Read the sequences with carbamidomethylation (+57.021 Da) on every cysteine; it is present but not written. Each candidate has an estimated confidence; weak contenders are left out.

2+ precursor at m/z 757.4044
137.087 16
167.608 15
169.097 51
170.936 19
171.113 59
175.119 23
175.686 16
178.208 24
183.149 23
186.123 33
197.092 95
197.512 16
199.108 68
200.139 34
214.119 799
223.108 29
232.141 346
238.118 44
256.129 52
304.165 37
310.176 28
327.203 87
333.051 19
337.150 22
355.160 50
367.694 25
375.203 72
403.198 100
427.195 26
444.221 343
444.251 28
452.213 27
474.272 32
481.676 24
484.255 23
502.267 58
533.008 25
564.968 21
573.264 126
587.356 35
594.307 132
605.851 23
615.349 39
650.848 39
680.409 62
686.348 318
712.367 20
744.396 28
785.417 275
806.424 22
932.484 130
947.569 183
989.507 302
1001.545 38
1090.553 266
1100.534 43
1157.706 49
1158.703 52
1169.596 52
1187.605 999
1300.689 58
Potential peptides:
- VNLPTGFVLEPDGR, probability 99%
Calculated mass: 1512.7936 Da
Precursor mass error: +0.4 ppm
Explained intensity: 81%
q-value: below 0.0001
Source protein: Conserved repeat domain protein (Fjoh_1645, A5FJE8)
Protein positions: 1785-1798
Species: Flavobacterium johnsoniae
Measured neutral mass: 1512.794 Da
Order taken from the database: V1-N2, P11-D12
Peak identities: 1187.61 is y11; 214.12 is b2; 232.14 is y2; 444.22 is y4; 686.35 is y6; 989.51 is y9; 785.42 is y7; 1090.55 is y10; 594.31 is y11^2+; 932.48 is y8; 573.26 is y5; 403.20 is int(PTGF); 197.09 is b2-NH3; 327.20 is b3; 199.11 is int(PT); 171.11 is int(PT-CO); 1300.69 is y12; 502.27 is int(PTGFV); 256.13 is int(PTG); 1169.60 is y11-H2O; 238.12 is int(PTG-H2O); 650.85 is y12^2+; 615.35 is int(PTGFVL); 304.17 is int(GFV); 186.12 is a2; 310.18 is b3-NH3; 427.20 is y4-NH3; 175.12 is y1; 712.37 is b7-NH3

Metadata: Sample origin: Flavobacterium johnsoniae UW101. Conditions of this sample: strain: UW101; extract: SDS-PAGE gel bands, trypsin digest. Protease: trypsin. The instrument used was Orbitrap Fusion Lumos.